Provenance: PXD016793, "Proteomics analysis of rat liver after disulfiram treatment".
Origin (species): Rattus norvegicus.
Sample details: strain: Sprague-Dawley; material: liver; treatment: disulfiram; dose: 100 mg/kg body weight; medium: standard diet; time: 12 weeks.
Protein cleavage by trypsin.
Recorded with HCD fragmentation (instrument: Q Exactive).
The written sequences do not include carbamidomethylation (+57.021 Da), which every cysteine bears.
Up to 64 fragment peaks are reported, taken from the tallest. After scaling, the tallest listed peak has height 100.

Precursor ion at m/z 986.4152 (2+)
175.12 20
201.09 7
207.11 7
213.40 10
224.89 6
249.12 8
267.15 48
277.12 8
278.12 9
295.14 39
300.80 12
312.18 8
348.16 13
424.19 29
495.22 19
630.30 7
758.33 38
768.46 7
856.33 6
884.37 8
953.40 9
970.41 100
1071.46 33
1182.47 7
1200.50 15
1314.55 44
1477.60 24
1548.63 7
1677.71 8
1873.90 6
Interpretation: FFEAYNETPDGTQCHR
Probability: 99%
PTMs: only the fixed ones | Elemental formula: C85H118N24O29S | Monoisotopic mass: 1970.8217 Da | Error: -3.0 ppm | Protein's organism: Rattus norvegicus | Precursor neutral mass: 1970.816 Da | Residues whose order the peaks leave open: P9-D10, G11-C14
Marked peaks:
175.12,y1
201.09,int. EA
249.12,int. FE-CO
267.15,a2
277.12,int. FE
278.12,int. YN
295.14,b2
312.18,y2
348.16,int. FEA
424.19,b3
495.22,b4
758.33,y6
856.33,y7-NH3
953.40,y8-NH3
970.41,y8
1071.46,y9
1182.47,y10-H2O
1200.50,y10
1314.55,y11
1477.60,y12
1548.63,y13
1677.71,y14